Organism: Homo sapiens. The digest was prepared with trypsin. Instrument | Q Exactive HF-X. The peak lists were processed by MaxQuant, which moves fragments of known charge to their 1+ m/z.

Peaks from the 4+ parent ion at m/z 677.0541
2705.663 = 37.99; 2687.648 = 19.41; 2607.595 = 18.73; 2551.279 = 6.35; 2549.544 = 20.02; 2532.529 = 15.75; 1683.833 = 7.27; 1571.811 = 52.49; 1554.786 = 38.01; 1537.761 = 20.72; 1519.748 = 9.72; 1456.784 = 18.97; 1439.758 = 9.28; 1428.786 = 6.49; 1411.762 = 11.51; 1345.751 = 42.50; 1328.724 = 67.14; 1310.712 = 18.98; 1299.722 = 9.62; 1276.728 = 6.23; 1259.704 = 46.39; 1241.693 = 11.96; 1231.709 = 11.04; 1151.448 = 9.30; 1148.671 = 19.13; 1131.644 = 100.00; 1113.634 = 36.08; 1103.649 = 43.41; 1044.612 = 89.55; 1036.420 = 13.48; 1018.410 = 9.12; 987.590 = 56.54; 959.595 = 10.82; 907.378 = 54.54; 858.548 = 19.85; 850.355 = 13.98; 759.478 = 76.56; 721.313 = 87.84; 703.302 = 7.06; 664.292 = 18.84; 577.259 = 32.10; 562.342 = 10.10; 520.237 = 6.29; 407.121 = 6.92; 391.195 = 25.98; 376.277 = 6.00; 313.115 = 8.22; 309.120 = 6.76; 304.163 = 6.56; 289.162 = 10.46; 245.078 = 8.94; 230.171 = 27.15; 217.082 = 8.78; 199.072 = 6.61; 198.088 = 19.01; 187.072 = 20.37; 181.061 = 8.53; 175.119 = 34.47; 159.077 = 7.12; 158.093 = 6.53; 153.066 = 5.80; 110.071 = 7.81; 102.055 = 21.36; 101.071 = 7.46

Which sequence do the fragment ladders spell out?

The precursor at m/z 677.0541, charge 4+, has a neutral mass of 2704.187 Da.

Reading from the C-terminal end, the y series starts at water plus a proton (19.018):
y1 175.119: +156.101 = R
y2 304.163: +129.044 = E
y3 391.195: +87.032 = S
y4 520.237: +129.042 = E
y5 577.259: +57.022 = G
y6 664.292: +87.033 = S
y7 721.313: +57.021 = G
y8 850.355: +129.042 = E
y9 907.378: +57.023 = G
y10 1036.420: +129.042 = E
y11 1151.448: +115.028 = D
End of the y ladder to MH+: 1553.75 = a gap that this step does not resolve

From the N-terminus, the b series, with one proton (1.007) as its origin:
b? 759.478: +758.471 = a gap that this step does not resolve
b? 858.548: +99.070 = V
b? 987.590: +129.042 = E
b? 1044.612: +57.022 = G
b? 1131.644: +87.032 = S
b? 1259.704: +128.060 = Q

Joining the ladders at b 1259.704 and y 1151.448: 295.05 = a gap that this step does not resolve

Sequence with mass gaps: [758.471]VEGSQ[295.05]DEGEGSGESER.

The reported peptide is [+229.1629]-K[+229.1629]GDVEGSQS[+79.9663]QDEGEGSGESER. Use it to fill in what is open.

[+229.1629]-K[+229.1629]GD weighs 758.469, for the gap of 758.471.
S[+79.9663]Q weighs 295.057, for the gap of 295.05.
Peptide mass: 2704.187 Da (calculated).

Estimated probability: 98%
Interpreted peaks:
175.119,y1
304.163,y2
391.195,y3
520.237,y4
577.259,y5
664.292,y6
721.313,y7
850.355,y8
907.378,y9
1036.420,y10
1151.448,y11
759.478,b3
858.548,b4
987.590,b5
1044.612,b6
1131.644,b7
1259.704,b8
158.093,y1-17
703.302,y7-18
1018.410,y10-18
1113.634,b7-18
1241.693,b8-18
1328.724,b9-98
1456.784,b10-98
1571.811,b11-98
959.595,a5
1103.649,a7
1231.709,a8
159.077,EG-28 internal
187.072,EG internal
199.072,ES-18 internal
217.082,ES internal
245.078,DE internal
101.071,immonium Q
102.055,immonium E
230.171,whole tag